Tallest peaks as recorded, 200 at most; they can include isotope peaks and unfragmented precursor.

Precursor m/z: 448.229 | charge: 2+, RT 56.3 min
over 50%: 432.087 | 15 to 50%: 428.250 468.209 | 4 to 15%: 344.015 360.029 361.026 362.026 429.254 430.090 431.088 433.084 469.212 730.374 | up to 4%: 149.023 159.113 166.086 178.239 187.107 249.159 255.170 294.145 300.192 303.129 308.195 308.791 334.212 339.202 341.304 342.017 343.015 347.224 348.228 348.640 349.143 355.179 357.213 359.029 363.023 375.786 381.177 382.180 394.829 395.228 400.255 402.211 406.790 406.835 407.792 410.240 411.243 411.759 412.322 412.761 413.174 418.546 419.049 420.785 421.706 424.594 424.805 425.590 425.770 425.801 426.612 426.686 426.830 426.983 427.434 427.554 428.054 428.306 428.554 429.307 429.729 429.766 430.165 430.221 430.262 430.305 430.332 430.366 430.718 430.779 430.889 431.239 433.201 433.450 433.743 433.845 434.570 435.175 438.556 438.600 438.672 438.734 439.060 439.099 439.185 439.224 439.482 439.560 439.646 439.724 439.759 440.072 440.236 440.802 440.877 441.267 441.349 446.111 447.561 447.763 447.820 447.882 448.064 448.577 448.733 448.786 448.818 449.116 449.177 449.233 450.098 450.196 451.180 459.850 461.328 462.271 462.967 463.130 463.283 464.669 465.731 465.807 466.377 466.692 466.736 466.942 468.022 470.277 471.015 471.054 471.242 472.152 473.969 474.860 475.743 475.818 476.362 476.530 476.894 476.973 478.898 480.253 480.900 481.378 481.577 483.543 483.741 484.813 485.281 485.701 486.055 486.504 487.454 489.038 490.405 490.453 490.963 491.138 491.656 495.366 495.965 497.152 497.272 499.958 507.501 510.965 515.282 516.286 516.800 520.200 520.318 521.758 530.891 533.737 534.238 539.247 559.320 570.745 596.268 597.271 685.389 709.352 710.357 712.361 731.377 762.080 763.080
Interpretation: SVIGASSQF 99%
Elemental formula: C39H62N10O14
Cleavages seen: 7 of 8
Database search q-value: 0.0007
Species: Homo sapiens
Neutral mass: 894.443 Da
Order taken from the database: S1-V2
Ion assignments: 166.086: y1+; 294.145: y2+; 381.177: y3+; 468.209: y4+; 539.247: y5+; 596.268: y6+; 709.352: y7+; 187.107: b2+; 300.192: b3+; 357.213: b4+; 428.250: b5+; 515.282: b6+; 730.374: b8+; 450.196: y4-H2O+; 451.180: y4-NH3+; 339.202: b4-H2O+; 410.240: b5-H2O+; 497.272: b6-H2O+; 712.361: b8-H2O+; 159.113: a2+; 400.255: a5+; 439.224: prec-H2O++; 303.129: int(SSQ); 382.180: y3+ isotope; 411.243: b5-H2O+ isotope; 429.254: b5+ isotope; 469.212: y4+ isotope; 516.286: b6+ isotope; 597.271: y6+ isotope; 710.357: y7+ isotope; 731.377: b8+ isotope

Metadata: The sample was taken from Homo sapiens. Sample conditions: material: non-tumor kidney tissue; clinical group: non-tumor tissue of ccRCC patient. The peptides went into the measurement without being digested by a protease. Data were collected with CID fragmentation on LTQ Orbitrap.